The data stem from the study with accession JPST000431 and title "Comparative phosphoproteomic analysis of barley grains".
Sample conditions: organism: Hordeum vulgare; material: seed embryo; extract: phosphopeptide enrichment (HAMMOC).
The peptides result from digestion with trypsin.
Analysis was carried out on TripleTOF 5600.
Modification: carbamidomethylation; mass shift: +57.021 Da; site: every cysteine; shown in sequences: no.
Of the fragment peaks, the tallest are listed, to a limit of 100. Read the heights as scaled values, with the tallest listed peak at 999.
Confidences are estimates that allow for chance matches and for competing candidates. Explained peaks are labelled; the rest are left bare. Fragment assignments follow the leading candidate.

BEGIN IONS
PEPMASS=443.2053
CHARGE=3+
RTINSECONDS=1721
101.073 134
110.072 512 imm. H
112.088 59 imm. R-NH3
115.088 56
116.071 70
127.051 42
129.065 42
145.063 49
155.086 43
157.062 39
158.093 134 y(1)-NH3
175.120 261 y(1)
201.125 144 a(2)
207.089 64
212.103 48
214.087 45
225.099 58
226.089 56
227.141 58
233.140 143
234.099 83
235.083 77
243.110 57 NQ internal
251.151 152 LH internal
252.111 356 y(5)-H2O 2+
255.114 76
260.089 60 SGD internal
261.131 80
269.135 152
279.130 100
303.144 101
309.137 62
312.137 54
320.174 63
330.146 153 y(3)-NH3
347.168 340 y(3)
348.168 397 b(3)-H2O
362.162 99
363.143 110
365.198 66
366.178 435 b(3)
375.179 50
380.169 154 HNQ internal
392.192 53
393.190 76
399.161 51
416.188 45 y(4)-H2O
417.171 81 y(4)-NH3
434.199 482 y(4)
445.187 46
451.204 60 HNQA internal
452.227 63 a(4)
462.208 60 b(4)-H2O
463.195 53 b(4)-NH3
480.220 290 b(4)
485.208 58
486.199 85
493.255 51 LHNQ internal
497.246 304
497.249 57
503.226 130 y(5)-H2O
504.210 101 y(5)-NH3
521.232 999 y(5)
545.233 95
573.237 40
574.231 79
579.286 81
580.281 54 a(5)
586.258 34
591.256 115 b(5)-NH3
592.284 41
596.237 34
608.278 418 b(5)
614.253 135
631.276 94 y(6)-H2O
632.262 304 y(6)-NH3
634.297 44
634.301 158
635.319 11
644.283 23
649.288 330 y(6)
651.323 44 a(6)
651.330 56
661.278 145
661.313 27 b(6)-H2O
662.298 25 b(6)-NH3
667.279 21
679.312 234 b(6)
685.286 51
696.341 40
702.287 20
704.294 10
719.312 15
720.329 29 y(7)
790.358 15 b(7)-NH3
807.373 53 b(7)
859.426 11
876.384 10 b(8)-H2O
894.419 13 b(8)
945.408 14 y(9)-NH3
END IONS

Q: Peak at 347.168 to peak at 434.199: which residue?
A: The observed gap, 87.031, agrees with the residue mass of serine (S), 87.032.

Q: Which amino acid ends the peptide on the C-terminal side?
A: R (arginine).

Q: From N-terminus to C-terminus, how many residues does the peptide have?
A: Number of residues: 12.

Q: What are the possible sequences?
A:
- DLHNQAQSSGDR, 0.99

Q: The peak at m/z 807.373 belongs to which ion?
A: The signal at m/z 807.373 corresponds to b(7), namely the first 7 residues (DLHNQAQ), charge 1+.

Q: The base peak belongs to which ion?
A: m/z 521.232, ion y(5), the last 5 residues (SSGDR), charge 1+.